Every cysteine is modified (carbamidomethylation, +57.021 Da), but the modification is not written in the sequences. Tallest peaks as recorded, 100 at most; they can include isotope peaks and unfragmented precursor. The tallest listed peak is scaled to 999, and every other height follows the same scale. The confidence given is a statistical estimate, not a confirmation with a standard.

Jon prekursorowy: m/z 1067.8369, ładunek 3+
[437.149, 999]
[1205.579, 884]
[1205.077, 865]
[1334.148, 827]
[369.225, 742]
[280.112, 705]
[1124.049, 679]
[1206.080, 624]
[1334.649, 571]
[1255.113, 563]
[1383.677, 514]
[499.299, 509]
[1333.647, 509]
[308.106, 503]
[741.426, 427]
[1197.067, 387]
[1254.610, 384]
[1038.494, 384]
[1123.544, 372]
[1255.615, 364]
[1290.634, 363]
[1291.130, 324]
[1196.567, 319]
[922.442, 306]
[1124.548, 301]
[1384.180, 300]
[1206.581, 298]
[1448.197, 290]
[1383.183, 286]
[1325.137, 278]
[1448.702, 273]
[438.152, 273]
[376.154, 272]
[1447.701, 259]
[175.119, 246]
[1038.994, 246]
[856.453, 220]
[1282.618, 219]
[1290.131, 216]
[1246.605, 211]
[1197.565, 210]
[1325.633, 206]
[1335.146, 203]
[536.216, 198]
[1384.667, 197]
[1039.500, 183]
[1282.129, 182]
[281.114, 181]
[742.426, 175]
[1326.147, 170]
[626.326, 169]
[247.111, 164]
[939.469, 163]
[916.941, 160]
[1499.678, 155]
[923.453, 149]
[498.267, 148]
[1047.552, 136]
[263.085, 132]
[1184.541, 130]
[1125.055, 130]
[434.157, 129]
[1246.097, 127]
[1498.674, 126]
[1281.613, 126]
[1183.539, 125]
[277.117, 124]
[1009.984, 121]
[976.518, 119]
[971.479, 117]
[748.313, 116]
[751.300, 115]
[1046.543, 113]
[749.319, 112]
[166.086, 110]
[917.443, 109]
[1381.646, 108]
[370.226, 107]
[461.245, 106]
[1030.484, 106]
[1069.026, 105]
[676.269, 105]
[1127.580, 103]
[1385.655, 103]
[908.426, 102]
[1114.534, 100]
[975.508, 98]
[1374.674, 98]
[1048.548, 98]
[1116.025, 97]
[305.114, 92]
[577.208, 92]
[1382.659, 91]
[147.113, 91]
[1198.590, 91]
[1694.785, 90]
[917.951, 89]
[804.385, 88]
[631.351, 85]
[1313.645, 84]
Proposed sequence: CFEVSAVYGLGWGHVFNHR[Methyl]DDLEPINR
Confidence: tentative, 55%
Also possible: CFEVSAVYGLGWGHVFNHRD[Methyl]DLEPINR (speculative, 15%)
Same sequence; the site is what is uncertain.
Neutral mass: 3200.489 Da
Fragment ions for the first candidate: 175.119 y_1, 277.117 FE internal, 280.112 a_2, 281.114 a_2 M+1, 308.106 b_2, 437.149 b_3, 438.152 b_3 M+1, 499.299 y_4, 536.216 b_4, 676.269 b_6-H2O, 741.426 y_6, 742.426 y_6 M+1, 856.453 y_7, 908.426 y_15-NH3²⁺, 916.941 y_15²⁺, 917.443 y_15²⁺ M+1, 917.951 y_15²⁺ M+2, 971.479 y_8, 1009.984 y_16²⁺, 1038.494 y_17²⁺, 1038.994 y_17²⁺ M+1, 1039.500 y_17²⁺ M+2, 1114.534 y_19-H2O²⁺, 1116.025 b_19²⁺, 1123.544 y_19²⁺, 1124.049 y_19²⁺ M+1, 1124.548 y_19²⁺ M+2, 1125.055 y_19²⁺ M+3, 1183.539 b_11, 1184.541 b_11 M+1, 1196.567 y_20-NH3²⁺, 1197.067 y_20-NH3²⁺ M+1, 1197.565 y_20-NH3²⁺ M+2, 1205.077 y_20²⁺, 1205.579 y_20²⁺ M+1, 1206.080 y_20²⁺ M+2, 1206.581 y_20²⁺ M+3, 1246.097 y_21-NH3²⁺, 1246.605 y_21-NH3²⁺ M+1, 1254.610 y_21²⁺, 1255.113 y_21²⁺ M+1, 1255.615 y_21²⁺ M+2, 1281.613 y_22-NH3²⁺, 1290.131 y_22²⁺, 1290.634 y_22²⁺ M+1, 1291.130 y_22²⁺ M+2, 1325.137 y_23-NH3²⁺, 1325.633 y_23-NH3²⁺ M+1, 1333.647 y_23²⁺, 1334.148 y_23²⁺ M+1, 1334.649 y_23²⁺ M+2, 1335.146 y_23²⁺ M+3, 1374.674 y_11-H2O, 1383.183 y_24²⁺, 1383.677 y_24²⁺ M+1, 1384.180 y_24²⁺ M+2, 1447.701 y_25²⁺, 1448.197 y_25²⁺ M+1, 1448.702 y_25²⁺ M+2

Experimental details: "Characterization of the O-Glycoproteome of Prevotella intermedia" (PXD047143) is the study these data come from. Organism of origin: Prevotella intermedia ATCC 25611 = DSM 20706. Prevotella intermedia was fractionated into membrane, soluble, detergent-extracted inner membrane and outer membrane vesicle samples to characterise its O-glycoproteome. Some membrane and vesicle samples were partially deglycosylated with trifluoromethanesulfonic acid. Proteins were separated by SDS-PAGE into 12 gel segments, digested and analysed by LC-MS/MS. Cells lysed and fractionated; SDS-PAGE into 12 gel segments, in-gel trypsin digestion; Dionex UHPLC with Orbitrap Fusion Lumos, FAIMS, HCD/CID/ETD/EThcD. Conditions of this sample: strain: ATCC 25611. enzyme=trypsin. Run on Orbitrap Fusion Lumos.